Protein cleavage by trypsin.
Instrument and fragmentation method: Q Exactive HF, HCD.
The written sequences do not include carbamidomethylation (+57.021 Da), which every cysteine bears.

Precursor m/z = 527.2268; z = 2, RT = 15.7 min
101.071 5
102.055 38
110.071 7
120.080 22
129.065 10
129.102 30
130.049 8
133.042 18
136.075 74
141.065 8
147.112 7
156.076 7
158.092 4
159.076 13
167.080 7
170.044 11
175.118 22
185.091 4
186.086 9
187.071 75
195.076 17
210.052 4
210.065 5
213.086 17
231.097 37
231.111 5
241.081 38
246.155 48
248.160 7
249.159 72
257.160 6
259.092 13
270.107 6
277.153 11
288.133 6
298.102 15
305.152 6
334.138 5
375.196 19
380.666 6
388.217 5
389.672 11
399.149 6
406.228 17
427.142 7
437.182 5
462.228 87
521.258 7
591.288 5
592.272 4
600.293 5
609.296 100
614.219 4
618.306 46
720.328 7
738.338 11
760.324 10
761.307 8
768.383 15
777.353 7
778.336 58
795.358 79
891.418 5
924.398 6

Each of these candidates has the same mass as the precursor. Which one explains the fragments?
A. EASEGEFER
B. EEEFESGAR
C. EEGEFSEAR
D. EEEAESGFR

Option C, EEGEFSEAR. Matched b and y ion counts: 2 for A, 5 for B, 10 for C and 4 for D.

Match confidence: confident
Marked peaks:
609.296	y5
462.228	y4
795.358	y7
187.071	internal EG
778.336	y7-NH3
246.155	y2
241.081	b2-H2O
102.055	a1
231.097	a2
120.080	imm. F
175.118	y1
375.196	y3
298.102	b3-H2O
159.076	internal EG-CO
259.092	b2
738.338	y6
389.672	y7-NH3++
720.328	y6-H2O
777.353	y7-H2O
427.142	b4-H2O
305.152	y5++
924.398	y8
591.288	y5-H2O
334.138	internal GEF
158.092	y1-NH3
592.272	y5-NH3